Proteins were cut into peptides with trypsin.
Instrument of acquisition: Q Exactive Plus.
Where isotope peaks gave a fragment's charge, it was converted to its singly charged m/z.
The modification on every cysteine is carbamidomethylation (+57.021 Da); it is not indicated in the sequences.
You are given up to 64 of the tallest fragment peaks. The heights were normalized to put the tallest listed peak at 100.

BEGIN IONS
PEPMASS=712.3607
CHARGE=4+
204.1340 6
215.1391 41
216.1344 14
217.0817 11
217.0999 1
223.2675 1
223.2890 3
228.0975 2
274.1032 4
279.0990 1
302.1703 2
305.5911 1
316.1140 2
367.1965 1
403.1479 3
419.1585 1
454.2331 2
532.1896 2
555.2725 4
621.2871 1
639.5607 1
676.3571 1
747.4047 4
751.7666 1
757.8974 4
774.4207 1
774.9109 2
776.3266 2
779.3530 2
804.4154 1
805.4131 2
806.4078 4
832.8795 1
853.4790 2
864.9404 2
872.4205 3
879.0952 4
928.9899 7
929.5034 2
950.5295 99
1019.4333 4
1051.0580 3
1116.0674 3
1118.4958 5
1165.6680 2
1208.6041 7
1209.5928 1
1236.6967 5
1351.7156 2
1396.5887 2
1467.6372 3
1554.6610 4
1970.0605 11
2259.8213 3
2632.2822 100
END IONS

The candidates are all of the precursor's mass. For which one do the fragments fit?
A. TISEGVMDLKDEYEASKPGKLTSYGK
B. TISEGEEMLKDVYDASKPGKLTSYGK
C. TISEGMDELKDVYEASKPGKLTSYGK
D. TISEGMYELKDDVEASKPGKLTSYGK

Candidate B, TISEGEEMLKDVYDASKPGKLTSYGK. Matched b and y ion counts: 12 for A, 19 for B, 12 for C and 12 for D.

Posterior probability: 0.99
Labelled peaks:
m/z 204.1340: y2+
m/z 367.1965: y3+
m/z 454.2331: y4+
m/z 555.2725: y5+
m/z 853.4790: y8+
m/z 950.5295: y9+
m/z 1165.6680: y11+
m/z 1236.6967: y12+
m/z 1351.7156: y13+
m/z 676.3571: y13++
m/z 757.8974: y14++
m/z 864.9404: y16++
m/z 928.9899: y17++
m/z 1970.0605: y18+
m/z 1051.0580: y19++
m/z 1208.6041: y22++
m/z 2632.2822: y24+
m/z 215.1391: b2+
m/z 302.1703: b3+
m/z 832.8795: b15-NH3++
m/z 216.1344: int SK
m/z 217.0817: int SE
m/z 274.1032: int SEG
m/z 279.0990: int YD
m/z 316.1140: int EGE
m/z 403.1479: int SEGE